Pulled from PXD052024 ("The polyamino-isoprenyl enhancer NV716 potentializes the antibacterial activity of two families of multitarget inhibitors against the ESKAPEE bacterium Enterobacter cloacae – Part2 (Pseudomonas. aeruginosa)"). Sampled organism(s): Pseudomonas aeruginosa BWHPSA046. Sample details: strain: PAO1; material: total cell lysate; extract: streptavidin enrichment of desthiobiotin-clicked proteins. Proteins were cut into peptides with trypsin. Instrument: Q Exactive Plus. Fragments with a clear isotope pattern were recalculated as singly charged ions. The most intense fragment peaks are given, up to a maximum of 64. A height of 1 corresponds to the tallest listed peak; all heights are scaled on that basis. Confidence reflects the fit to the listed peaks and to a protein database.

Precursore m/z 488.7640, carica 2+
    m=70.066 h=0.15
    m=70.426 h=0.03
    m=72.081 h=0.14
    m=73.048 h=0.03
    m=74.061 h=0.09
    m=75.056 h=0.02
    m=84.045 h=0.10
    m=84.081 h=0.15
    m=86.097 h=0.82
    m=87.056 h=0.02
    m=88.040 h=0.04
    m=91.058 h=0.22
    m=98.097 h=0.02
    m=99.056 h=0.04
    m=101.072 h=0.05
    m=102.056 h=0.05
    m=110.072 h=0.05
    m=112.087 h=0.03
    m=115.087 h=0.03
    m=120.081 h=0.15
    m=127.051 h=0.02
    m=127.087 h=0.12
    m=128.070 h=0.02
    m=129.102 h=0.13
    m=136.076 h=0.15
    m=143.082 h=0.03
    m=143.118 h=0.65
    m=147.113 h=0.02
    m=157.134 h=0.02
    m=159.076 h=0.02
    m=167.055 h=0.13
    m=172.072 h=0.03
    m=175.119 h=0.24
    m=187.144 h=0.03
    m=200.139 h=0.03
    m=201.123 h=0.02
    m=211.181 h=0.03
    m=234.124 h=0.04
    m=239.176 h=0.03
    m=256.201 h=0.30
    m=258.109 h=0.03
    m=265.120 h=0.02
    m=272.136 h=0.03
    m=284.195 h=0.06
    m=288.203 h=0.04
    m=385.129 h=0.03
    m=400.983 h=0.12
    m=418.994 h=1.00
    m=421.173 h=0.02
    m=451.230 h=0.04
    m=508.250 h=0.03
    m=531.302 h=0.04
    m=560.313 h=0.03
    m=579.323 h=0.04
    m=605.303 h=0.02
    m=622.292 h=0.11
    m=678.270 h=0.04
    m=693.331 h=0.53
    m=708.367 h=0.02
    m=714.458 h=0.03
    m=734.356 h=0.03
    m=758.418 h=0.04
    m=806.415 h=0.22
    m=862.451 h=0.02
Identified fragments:
86.097 → immonium L/I
87.056 → immonium N
88.040 → immonium D
112.087 → immonium R-17
120.081 → immonium F
143.118 → a1
175.119 → y1
256.201 → a2
272.136 → y2-18
284.195 → b2
508.250 → y4
622.292 → y5
693.331 → y6
806.415 → y7
Candidate peptides:
- [+57.0215]-ILANFADR, probability 0.90
Mods: carbamidomethylation on the N-terminus
Calculated monoisotopic mass: 975.5138 Da
Precursor mass error: -0.3 ppm
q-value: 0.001
Observed mass: 975.513 Da
Order not fixed by the main ion series: F5-D7